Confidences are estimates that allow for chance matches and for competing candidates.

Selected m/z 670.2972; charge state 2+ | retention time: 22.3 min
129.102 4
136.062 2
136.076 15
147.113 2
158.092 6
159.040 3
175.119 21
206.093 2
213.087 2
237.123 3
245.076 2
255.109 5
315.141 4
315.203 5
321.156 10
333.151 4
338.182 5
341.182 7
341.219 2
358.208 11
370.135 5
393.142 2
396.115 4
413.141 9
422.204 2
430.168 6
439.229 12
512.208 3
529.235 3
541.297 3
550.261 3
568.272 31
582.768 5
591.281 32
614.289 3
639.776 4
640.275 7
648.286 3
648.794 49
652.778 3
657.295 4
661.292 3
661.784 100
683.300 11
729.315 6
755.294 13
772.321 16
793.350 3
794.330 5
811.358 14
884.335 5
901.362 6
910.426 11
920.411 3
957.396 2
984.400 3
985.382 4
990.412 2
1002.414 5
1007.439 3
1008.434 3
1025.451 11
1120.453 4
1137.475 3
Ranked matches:
  [+43.0058]-DRDVQDETYR (confident, 99%)
Modified residues: carbamylation on the N-terminus
Elemental formula: C53H82N18O23
Mass error: -0.1 ppm
Intensity explained: 73%
Cleavages seen: 9 of 9
Protein: Pseudouridylate synthase 1 homolog (PUS1, Q9Y606)
Measured neutral mass: 1338.580 Da
Peaks accounted for:
* 136.08 = immonium Y
* 158.09 = y1-NH3
* 159.04 = b1
* 175.12 = y1
* 245.08 = DE internal
* 315.14 = b2
* 321.16 = y2-NH3
* 333.15 = y5-H2O^2+
* 338.18 = y2
* 413.14 = b3-NH3
* 422.20 = y3-NH3
* 430.17 = b3
* 439.23 = y3
* 512.21 = b4-NH3
* 529.24 = b4
* 550.26 = y4-H2O
* 568.27 = y4
* 582.77 = y9-NH3^2+
* 591.28 = y9^2+
* 657.30 = b5
* 661.29 = prec-H2O^2+
* 661.78 = prec-NH3^2+
* 683.30 = y5
* 755.29 = b6-NH3
* 772.32 = b6
* 793.35 = y6-H2O
* 794.33 = y6-NH3
* 811.36 = y6
* 884.34 = b7-NH3
* 901.36 = b7
* 910.43 = y7
* 984.40 = b8-H2O
* 985.38 = b8-NH3
* 1002.41 = b8
* 1007.44 = y8-H2O
* 1008.43 = y8-NH3
* 1025.45 = y8

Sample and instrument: Sample species: Homo sapiens. Experimental condition: clinical group: histologically normal; time: adult; material: CD4+ T cells; extract: basic reversed-phase peptide fractionation; method: basic reversed-phase fractionation, LTQ Orbitrap Elite; fraction: 13. Digestion of the proteins employed trypsin. The data were collected using HCD fragmentation.